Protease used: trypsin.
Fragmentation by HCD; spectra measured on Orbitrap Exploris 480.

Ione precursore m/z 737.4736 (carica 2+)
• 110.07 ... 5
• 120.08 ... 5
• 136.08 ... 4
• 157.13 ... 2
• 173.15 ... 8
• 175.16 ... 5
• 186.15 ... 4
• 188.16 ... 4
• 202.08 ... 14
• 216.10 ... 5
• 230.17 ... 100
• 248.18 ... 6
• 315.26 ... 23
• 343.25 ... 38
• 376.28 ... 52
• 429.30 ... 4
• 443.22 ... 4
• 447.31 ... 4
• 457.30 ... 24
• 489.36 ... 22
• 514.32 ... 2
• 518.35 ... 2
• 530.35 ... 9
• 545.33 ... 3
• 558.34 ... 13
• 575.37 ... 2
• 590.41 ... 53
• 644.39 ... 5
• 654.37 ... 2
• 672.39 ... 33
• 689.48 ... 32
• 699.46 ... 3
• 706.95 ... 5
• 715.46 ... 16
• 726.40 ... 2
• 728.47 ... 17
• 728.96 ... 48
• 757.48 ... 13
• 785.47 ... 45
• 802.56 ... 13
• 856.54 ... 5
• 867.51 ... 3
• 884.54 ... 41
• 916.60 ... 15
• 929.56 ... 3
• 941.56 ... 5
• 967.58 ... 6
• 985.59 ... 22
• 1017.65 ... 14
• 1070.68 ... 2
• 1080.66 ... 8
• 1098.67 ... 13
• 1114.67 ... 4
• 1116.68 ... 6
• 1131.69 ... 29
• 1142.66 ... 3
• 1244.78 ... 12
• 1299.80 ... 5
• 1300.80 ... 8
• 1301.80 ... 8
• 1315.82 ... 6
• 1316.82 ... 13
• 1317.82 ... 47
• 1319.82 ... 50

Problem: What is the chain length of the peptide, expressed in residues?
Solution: 9 residues.

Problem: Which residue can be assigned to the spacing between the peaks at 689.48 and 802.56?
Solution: The gap amounts to 113.08; the matching residue is leucine or isoleucine (L/I) at residue mass 113.08.

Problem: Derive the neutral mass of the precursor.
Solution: 1472.933 Da, where the mass equals 2 times (m/z − 1.00728).

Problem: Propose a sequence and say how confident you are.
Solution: [+229.1629]-LNTNLVTLK[+229.1629] (confidence 99%)

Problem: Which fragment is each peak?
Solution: [(230.17, "tag ion"), (590.41, "y3+"), (376.28, "y1+"), (728.96, "precursor-NH3++"), (785.47, "b5+"), (884.54, "b6+"), (343.25, "b1+"), (672.39, "b4+"), (689.48, "y4+"), (1131.69, "y8+"), (457.30, "b2+"), (315.26, "a1+"), (985.59, "b7+"), (489.36, "y2+"), (728.47, "precursor-H2O++"), (916.60, "y6+"), (1017.65, "y7+"), (558.34, "b3+"), (802.56, "y5+"), (1098.67, "b8+"), (757.48, "a5+"), (530.35, "a3+"), (1080.66, "b8-H2O+"), (967.58, "b7-H2O+"), (856.54, "a6+"), (644.39, "a4+"), (216.10, "internal NT"), (443.22, "internal NTNL"), (429.30, "a2+"), (1114.67, "y8-NH3+"), (867.51, "b6-NH3+"), (1070.68, "a8+"), (654.37, "b4-H2O+")]

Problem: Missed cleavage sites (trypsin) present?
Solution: None.

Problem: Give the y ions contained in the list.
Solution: y1, y2, y3, y4, y5, y6, y7 and y8.

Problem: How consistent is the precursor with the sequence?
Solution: Referenced to the computed m/z of 737.4739, the error is -0.4 ppm.

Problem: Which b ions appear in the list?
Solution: b1, b2, b3, b4, b5, b6, b7 and b8.